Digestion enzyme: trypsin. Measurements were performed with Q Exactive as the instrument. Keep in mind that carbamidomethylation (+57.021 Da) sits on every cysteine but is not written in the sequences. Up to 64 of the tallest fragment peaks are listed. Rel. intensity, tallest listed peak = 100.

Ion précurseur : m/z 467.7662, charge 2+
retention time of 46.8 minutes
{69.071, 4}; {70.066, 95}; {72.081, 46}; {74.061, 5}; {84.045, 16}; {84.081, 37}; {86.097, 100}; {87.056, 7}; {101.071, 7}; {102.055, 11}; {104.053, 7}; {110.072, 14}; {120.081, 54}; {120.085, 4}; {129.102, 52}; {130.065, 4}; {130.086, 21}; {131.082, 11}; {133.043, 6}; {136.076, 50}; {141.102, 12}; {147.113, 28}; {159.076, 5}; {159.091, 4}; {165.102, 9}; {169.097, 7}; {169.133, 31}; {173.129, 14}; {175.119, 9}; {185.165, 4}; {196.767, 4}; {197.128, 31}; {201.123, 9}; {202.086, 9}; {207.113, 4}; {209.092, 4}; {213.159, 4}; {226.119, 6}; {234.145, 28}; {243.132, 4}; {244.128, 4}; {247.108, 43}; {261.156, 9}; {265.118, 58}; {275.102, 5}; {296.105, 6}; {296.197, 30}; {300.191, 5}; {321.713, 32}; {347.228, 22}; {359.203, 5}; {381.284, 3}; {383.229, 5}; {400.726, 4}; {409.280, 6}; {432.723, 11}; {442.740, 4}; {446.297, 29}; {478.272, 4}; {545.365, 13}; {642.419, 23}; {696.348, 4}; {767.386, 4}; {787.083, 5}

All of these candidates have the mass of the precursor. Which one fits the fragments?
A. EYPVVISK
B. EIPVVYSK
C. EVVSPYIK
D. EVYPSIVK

EYPVVISK, option A. The matched b and y ions number 7 for A, 3 for B, 1 for C and 2 for D.

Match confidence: 0.99
Fragment matches:
mz,ion
86.10,Imm-L/I
70.07,Imm-P
265.12,a2
129.10,y1-H2O
136.08,Imm-Y
72.08,Imm-V
84.08,Imm-K-NH3
321.71,y6²⁺
197.13,int. PV
169.13,int. PV-CO
296.20,int. PVV
446.30,y4
147.11,y1
234.15,y2
642.42,y6
347.23,y3
130.09,y1-NH3
84.05,Imm-E-H2O
173.13,int. IS-CO
545.37,y5
102.06,a1
201.12,int. IS
409.28,int. PVVI
300.19,int. VIS
275.10,b2-H2O
185.17,int. VI-CO
213.16,int. VI